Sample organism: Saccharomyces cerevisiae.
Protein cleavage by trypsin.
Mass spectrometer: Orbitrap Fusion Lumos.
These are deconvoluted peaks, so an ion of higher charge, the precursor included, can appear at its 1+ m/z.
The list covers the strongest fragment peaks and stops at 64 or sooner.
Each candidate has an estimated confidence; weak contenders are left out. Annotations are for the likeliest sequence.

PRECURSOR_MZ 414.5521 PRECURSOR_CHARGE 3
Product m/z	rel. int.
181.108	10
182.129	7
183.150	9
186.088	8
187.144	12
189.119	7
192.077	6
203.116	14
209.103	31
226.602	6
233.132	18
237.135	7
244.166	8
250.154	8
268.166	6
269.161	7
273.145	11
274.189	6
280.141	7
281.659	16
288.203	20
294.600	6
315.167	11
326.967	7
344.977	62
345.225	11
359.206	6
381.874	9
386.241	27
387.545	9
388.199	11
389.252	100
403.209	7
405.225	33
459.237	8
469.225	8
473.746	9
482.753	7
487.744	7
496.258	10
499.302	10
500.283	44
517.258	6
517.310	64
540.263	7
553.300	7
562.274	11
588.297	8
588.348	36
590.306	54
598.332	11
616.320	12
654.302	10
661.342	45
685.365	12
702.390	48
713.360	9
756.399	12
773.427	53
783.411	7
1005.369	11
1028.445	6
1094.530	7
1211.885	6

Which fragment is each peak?
288.20	y2
389.25	y3
517.31	y4
588.35	y5
702.39	y6
773.43	y7
469.23	b4
540.26	b5
654.30	b6
499.30	y4-H2O
500.28	y4-NH3
250.15	y4-H2O^2
685.37	y6-NH3
756.40	y7-NH3
482.75	y9-NH3^2
268.17	b3-CH4SO
405.23	b4-CH4SO
590.31	b6-CH4SO
661.34	b7-CH4SO
233.13	a2
181.11	internal AH-CO
186.09	internal AN
209.10	internal AH
280.14	internal AHA

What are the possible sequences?
M(+15.99)LAHANAQTIR
ID confidence: firm, 98%

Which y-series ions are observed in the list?
y2, y3, y4, y5, y6 and y7.

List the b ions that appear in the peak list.
b4, b5 and b6.

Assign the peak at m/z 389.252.
The ion y3 accounts for m/z 389.252: the last 3 residues (TIR), charge 1+.

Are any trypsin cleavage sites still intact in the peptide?
Zero.